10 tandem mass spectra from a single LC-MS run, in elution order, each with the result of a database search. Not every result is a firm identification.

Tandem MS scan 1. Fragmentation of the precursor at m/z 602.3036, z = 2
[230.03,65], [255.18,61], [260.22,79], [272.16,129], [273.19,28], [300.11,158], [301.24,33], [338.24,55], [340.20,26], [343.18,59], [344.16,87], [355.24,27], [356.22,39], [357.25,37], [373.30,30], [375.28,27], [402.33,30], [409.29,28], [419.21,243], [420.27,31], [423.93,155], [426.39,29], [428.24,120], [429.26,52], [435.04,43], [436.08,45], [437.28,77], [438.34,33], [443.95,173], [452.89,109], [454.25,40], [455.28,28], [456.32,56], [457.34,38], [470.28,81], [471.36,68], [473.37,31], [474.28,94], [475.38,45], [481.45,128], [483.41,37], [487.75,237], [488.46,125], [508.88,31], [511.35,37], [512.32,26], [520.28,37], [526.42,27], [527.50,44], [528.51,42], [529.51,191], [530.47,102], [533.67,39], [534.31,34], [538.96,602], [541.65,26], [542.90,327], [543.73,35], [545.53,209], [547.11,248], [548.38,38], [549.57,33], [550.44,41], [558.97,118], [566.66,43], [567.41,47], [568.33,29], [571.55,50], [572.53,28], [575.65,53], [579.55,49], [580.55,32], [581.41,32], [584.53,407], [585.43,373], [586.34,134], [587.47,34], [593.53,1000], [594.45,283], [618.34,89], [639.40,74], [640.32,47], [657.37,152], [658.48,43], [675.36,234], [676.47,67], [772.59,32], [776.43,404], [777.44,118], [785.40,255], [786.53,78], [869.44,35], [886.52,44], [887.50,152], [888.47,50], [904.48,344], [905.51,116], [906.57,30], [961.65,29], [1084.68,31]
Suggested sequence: WLQTGAKPSDT (0.99)
Chemical formula: C53H82N14O18 | Precursor mass error: -0.4 ppm | Termini: one end was not made by the enzyme
Ions assigned: 419.21 = y4, 618.34 = y6, 675.36 = y7, 776.43 = y8, 904.48 = y9, 452.89 = y9^2, 300.11 = b2, 428.24 = b3, 586.34 = b5, 657.37 = b6, 785.40 = b7, 1084.68 = b10, 542.90 = b10^2, 886.52 = y9-18, 887.50 = y9-17, 511.35 = b4-18, 639.40 = b6-18, 272.16 = a2, 593.53 = p-18^2, 420.27 = y4 M+1, 587.47 = b5 M+1, 658.48 = b6 M+1, 676.47 = y7 M+1, 777.44 = y8 M+1, 786.53 = b7 M+1, 888.47 = y9-17 M+1, 905.51 = y9 M+1

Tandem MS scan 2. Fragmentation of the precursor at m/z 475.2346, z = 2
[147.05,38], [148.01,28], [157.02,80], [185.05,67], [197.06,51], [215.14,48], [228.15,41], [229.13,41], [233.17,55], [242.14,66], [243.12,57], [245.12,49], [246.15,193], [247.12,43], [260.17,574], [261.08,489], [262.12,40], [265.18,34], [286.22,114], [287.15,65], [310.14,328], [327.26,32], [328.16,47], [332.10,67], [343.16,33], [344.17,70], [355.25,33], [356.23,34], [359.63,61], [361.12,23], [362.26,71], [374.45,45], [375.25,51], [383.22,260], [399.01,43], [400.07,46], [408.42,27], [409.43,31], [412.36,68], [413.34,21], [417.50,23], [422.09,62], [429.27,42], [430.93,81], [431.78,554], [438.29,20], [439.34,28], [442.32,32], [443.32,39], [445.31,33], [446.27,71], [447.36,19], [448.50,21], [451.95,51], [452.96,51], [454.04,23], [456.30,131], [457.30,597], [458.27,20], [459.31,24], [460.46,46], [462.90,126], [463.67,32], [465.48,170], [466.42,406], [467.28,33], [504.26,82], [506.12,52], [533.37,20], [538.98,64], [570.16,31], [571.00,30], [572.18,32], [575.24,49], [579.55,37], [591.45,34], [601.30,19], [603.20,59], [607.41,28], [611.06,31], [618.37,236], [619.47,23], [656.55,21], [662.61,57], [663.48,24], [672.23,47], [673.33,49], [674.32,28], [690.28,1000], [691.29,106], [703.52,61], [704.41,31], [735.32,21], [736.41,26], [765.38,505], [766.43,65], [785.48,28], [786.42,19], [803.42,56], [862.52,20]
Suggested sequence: SPFNEDLK (0.99)
Chemical formula: C42H64N10O15 | Precursor mass error: -0.6 ppm | Termini: one end was not made by the enzyme
Ions assigned: 147.05 = y1, 260.17 = y2, 375.25 = y3, 504.26 = y4, 618.37 = y5, 310.14 = y5^2, 765.38 = y6, 383.22 = y6^2, 431.78 = y7^2, 185.05 = b2, 332.10 = b3, 446.27 = b4, 575.24 = b5, 690.28 = b6, 803.42 = b7, 242.14 = y2-18, 601.30 = y5-17, 672.23 = b6-18, 157.02 = a2, 466.42 = p-18^2, 447.36 = b4 M+1, 619.47 = y5 M+1, 691.29 = b6 M+1, 766.43 = y6 M+1

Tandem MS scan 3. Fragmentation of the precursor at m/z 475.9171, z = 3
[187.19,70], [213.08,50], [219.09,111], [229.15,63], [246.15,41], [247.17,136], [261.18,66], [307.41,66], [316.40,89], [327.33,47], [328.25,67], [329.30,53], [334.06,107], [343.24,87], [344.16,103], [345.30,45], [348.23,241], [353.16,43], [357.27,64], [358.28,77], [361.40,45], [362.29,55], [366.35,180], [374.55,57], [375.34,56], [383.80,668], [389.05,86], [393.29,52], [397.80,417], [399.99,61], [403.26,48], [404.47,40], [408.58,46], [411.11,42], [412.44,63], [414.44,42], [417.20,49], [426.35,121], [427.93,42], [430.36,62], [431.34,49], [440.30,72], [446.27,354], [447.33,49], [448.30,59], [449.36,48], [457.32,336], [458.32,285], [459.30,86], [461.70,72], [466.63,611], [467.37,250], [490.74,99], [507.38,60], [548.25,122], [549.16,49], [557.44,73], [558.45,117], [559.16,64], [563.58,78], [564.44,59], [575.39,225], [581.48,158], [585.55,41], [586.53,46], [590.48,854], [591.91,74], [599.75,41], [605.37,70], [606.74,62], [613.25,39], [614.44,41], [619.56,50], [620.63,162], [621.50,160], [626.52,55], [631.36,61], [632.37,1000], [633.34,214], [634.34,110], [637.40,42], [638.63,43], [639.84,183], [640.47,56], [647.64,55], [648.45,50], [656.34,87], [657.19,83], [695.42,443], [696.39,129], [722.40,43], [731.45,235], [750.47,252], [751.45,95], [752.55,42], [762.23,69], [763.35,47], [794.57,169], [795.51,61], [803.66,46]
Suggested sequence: FVRYEVGEGIEK (0.99)
Chemical formula: C65H100N16O20 | Precursor mass error: -0.4 ppm | Termini: one end was not made by the enzyme
Ions assigned: 446.27 = y4, 575.39 = y5, 632.37 = y6, 731.45 = y7, 366.35 = y7^2, 590.48 = y10^2, 639.84 = y11^2, 247.17 = b2, 403.26 = b3, 695.42 = b5, 348.23 = b5^2, 794.57 = b6, 397.80 = b6^2, 426.35 = b7^2, 490.74 = b8^2, 581.48 = y10-18^2, 229.15 = b2-18, 548.25 = b4-18, 447.33 = y4 M+1, 549.16 = b4-18 M+1, 633.34 = y6 M+1, 696.39 = b5 M+1, 795.51 = b6 M+1

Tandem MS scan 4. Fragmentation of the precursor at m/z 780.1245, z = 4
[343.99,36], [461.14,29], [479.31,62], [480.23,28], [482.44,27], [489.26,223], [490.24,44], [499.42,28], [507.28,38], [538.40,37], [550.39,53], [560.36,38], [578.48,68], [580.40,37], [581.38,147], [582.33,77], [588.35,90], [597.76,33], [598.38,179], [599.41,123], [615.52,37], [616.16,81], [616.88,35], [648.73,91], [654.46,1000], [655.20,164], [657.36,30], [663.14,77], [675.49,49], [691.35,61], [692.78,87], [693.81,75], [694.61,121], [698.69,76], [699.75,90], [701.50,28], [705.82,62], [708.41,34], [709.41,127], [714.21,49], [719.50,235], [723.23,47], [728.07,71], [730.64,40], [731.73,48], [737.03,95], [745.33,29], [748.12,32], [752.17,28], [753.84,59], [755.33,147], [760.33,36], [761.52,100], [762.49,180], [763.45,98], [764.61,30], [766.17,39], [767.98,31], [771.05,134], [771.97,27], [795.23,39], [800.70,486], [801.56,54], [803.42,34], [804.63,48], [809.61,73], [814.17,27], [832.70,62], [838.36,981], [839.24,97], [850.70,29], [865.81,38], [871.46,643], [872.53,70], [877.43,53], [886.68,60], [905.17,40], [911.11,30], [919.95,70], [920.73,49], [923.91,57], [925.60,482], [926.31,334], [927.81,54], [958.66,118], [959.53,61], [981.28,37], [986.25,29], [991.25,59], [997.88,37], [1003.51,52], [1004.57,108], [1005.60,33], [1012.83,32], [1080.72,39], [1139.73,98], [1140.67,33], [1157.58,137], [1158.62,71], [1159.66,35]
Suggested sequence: EDVYVLAHDDDRTERLADNTNAN[+0.9840]TIGAK (0.60); EDVYVLAHDDDRTERLADN[+0.9840]TNANTIGAK (0.15); EDVYVLAHDDDRTERLADNTN[+0.9840]ANTIGAK (0.10)
Same sequence; the site is what is uncertain.
Ions assigned under the best match: 675.49 = y7, 1004.57 = y10, 616.16 = y17^3, 654.46 = y18^3, 692.78 = y19^3, 800.70 = y22^3, 838.36 = y23^3, 871.46 = y24^3, 925.60 = y25^3, 958.66 = y26^3, 507.28 = b4, 719.50 = b6, 1157.58 = b10, 588.35 = b5-18, 762.49 = a7, 489.26 = y5 or b4-18, 1005.60 = y10 M+1, 1158.62 = b10 M+1

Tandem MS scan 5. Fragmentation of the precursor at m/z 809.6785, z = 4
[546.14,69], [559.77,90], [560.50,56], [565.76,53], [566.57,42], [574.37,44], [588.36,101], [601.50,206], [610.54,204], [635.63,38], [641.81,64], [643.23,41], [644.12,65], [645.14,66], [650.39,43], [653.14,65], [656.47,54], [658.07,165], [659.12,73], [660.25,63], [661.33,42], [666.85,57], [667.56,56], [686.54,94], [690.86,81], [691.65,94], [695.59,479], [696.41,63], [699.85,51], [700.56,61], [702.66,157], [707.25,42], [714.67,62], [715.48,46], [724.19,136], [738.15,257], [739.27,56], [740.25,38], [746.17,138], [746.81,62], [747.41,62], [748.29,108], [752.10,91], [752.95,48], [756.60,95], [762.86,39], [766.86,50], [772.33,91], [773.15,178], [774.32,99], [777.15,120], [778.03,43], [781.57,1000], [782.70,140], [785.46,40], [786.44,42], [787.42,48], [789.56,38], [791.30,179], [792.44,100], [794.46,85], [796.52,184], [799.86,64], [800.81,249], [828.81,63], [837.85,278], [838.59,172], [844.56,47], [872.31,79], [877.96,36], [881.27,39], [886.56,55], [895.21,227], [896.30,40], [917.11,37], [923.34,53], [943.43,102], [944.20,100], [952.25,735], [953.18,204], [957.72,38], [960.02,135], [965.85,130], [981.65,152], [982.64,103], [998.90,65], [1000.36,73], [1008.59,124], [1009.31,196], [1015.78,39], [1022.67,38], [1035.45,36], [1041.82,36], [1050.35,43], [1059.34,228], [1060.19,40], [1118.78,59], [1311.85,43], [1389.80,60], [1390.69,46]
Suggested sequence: LGAVQNRLEHTINNLSASGENLTAAESRIR via the M+1 peak (0.75); LGAVQNRLEHTIN[+0.9840]NLSASGENLTAAESRIR (0.05); something else (0.20)
Either deamidation, or the instrument picked a heavier isotope.
Ions assigned under the best match: 738.15 = y14^2, 781.57 = y15^2, 895.21 = y17^2, 952.25 = y18^2, 1008.59 = y19^2, 1059.34 = y20^2, 981.65 = b9, 559.77 = b10^2, 610.54 = b11^2, 724.19 = b13^2, 960.02 = b18^2, 702.66 = b20^3 or y13^2, 837.85 = y16^2 or b15^2, 982.64 = b9 M+1

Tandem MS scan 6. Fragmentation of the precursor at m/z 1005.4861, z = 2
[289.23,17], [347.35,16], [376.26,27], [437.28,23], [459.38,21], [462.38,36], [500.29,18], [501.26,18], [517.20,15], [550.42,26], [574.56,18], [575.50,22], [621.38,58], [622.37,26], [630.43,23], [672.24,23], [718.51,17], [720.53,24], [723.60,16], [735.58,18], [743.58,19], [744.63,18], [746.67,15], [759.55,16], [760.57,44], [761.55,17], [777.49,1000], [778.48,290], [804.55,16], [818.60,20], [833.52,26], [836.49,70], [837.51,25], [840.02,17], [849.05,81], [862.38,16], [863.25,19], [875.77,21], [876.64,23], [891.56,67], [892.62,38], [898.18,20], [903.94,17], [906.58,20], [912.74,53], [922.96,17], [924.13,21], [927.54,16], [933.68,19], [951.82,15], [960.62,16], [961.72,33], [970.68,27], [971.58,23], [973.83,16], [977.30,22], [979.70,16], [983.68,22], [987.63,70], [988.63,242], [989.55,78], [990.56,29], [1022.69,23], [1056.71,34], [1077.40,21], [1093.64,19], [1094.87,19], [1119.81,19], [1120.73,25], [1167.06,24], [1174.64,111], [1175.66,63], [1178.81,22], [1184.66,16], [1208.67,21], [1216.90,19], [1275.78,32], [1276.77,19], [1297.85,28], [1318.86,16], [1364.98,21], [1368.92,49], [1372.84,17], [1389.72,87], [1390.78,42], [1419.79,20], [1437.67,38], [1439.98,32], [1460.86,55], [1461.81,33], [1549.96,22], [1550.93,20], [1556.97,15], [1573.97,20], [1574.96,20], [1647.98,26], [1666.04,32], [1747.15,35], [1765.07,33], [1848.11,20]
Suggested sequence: ADHLLANTPADVEEAMGQK (0.99)
Chemical formula: C84H136N24O31S | Precursor mass error: +2.6 ppm | Termini: one end was not made by the enzyme
Ions assigned: 891.56 = y8, 1174.64 = y11, 1275.78 = y12, 1389.72 = y13, 1460.86 = y14, 1573.97 = y15, 437.28 = b4, 550.42 = b5, 621.38 = b6, 836.49 = b8, 988.63 = y9-18, 987.63 = b10-17, 622.37 = b6 M+1, 837.51 = b8 M+1, 892.62 = y8 M+1, 1175.66 = y11 M+1, 1276.77 = y12 M+1, 1390.78 = y13 M+1, 1461.81 = y14 M+1, 1574.96 = y15 M+1

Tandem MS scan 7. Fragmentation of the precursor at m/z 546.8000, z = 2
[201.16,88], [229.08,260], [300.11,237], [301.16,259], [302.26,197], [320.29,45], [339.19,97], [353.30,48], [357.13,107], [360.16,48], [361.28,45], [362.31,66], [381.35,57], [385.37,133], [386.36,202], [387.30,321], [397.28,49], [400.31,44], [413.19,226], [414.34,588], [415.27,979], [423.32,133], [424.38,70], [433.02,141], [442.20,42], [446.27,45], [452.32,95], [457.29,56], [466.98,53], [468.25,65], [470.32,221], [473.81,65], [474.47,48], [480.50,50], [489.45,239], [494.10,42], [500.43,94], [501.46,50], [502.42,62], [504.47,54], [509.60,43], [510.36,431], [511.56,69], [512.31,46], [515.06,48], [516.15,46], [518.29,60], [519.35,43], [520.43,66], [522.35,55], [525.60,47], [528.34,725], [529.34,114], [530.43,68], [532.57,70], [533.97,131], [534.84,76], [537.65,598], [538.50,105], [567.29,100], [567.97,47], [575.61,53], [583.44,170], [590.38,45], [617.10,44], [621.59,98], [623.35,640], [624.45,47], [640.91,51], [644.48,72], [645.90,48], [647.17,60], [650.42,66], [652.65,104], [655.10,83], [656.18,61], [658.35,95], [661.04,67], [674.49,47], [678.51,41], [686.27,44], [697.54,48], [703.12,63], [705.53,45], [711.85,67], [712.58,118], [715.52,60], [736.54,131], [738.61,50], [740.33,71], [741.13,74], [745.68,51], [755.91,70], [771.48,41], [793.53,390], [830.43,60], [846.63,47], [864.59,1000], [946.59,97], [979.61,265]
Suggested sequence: IDAGLLSFEK (0.99)
Chemical formula: C50H81N11O16 | Precursor mass error: -0.8 ppm | Termini: one end was not made by the enzyme
Ions assigned: 423.32 = y3, 510.36 = y4, 623.35 = y5, 736.54 = y6, 793.53 = y7, 864.59 = y8, 433.02 = y8^2, 979.61 = y9, 229.08 = b2, 300.11 = b3, 357.13 = b4, 470.32 = b5, 583.44 = b6, 946.59 = b9, 846.63 = y8-18, 339.19 = b4-18, 452.32 = b5-18, 201.16 = a2, 537.65 = p-18^2, 511.56 = y4 M+1, 624.45 = y5 M+1

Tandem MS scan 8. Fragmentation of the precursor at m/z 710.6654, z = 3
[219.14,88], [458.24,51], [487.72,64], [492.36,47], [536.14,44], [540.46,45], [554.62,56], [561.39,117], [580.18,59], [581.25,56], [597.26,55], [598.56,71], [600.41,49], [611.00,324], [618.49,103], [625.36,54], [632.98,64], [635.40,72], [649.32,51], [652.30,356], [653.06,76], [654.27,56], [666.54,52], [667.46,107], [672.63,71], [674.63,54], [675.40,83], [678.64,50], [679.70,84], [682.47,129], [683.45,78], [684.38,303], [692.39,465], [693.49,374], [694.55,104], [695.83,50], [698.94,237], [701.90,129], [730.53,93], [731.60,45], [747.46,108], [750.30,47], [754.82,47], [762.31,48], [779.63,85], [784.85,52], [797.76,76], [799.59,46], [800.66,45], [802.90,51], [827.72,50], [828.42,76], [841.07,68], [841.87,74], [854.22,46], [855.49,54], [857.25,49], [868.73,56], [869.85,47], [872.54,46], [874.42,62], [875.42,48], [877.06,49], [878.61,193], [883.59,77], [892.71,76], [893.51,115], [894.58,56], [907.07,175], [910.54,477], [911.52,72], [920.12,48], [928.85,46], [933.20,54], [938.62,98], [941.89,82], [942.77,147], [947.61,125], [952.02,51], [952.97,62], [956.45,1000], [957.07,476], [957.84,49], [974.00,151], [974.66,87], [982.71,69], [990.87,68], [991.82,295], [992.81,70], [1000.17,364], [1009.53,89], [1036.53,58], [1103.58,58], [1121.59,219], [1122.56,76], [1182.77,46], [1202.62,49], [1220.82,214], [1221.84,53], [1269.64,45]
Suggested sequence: AIDESTIDEFVYENEGVSL (0.90)
Chemical formula: C93H140N20O37 | Precursor mass error: +2.6 ppm | Termini: one end was not made by the enzyme
Ions assigned: 219.14 = y2, 618.49 = y6, 747.46 = y7, 910.54 = y8, 1009.53 = y9, 730.53 = b7, 974.66 = b9, 1121.59 = b10, 561.39 = b10^2, 611.00 = b11^2, 692.39 = b12^2, 878.61 = b15^2, 907.07 = b16^2, 956.45 = b17^2, 1000.17 = b18^2, 600.41 = y6-18, 893.51 = y8-17, 1103.58 = b10-18, 1202.62 = b11-18, 947.61 = b17-18^2, 731.60 = b7 M+1, 894.58 = y8-17 M+1, 911.52 = y8 M+1, 1122.56 = b10 M+1

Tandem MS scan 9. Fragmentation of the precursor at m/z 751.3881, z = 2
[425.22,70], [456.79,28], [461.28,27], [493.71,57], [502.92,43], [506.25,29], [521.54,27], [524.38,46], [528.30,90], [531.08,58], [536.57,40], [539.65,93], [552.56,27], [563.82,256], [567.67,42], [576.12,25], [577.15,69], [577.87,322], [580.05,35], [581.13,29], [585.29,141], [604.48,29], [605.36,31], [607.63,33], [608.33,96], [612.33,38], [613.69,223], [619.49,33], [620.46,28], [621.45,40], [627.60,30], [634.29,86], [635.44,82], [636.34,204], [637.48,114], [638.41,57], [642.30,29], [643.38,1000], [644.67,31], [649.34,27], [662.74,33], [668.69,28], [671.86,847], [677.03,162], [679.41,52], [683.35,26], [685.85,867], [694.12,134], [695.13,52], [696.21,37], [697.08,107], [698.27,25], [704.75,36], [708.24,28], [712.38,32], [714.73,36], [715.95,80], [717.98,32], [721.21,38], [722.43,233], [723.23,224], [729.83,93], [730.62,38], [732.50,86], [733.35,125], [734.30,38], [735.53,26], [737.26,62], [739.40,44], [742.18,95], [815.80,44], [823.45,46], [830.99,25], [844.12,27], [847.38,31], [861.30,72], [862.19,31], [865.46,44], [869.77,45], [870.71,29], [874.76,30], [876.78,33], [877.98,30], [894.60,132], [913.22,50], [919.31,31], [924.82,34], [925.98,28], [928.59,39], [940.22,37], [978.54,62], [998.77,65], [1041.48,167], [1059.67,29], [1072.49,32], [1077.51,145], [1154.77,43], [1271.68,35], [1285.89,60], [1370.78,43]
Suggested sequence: TDPFFEQLVHGVL (0.99)
Chemical formula: C71H104N16O20 | Precursor mass error: +0.2 ppm | Termini: one end was not made by the enzyme
Ions assigned: 425.22 = y4, 524.38 = y5, 894.60 = y8, 1041.48 = y9, 1285.89 = y11, 643.38 = y11^2, 461.28 = b4, 608.33 = b5, 737.26 = b6, 865.46 = b7, 978.54 = b8, 1077.51 = b9, 1271.68 = b11, 636.34 = b11^2, 1370.78 = b12, 685.85 = b12^2, 847.38 = b7-18, 742.18 = p-18^2

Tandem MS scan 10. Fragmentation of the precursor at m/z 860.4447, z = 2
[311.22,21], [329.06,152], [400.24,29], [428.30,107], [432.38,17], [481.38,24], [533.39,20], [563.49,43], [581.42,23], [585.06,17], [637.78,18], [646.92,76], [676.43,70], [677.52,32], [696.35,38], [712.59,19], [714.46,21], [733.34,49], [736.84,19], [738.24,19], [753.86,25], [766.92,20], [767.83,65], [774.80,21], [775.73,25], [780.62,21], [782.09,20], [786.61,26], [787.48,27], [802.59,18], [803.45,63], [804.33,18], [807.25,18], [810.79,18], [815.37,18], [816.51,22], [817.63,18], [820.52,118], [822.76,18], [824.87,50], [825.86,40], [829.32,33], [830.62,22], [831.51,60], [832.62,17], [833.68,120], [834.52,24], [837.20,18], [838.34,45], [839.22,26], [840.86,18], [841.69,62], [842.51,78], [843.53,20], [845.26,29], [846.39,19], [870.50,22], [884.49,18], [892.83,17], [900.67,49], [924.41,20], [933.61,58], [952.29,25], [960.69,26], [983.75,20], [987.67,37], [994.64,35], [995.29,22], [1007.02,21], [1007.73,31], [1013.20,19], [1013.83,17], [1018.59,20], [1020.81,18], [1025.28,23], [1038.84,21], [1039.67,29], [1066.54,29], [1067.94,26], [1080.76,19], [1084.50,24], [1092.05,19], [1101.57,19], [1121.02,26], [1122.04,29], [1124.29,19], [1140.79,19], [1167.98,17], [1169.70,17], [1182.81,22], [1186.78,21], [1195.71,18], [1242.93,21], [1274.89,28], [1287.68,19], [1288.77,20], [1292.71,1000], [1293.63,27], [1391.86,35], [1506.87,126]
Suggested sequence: NVDVPDFLSSLTGDIK (0.99)
Chemical formula: C76H122N18O27 | Precursor mass error: +1.3 ppm | Termini: one end was not made by the enzyme
Ions assigned: 533.39 = y5, 733.34 = y7, 820.52 = y8, 933.61 = y9, 1292.71 = y12, 646.92 = y12^2, 1391.86 = y13, 1506.87 = y14, 329.06 = b3, 428.30 = b4, 787.48 = b7, 900.67 = b8, 987.67 = b9, 1288.77 = b12, 311.22 = b3-18, 400.24 = a4, 1293.63 = y12 M+1

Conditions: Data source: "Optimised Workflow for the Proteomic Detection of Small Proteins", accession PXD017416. The sample comes from Bacillus subtilis subsp. subtilis str. 168. Conditions of this sample: strain: 168 trp+; material: cells (intracellular proteins); extract: Lys-C digest; method: LTQ Orbitrap Elite, CID. Fragmentation method: CID. Fragment masses are of low resolution, good to about 0.5 m/z.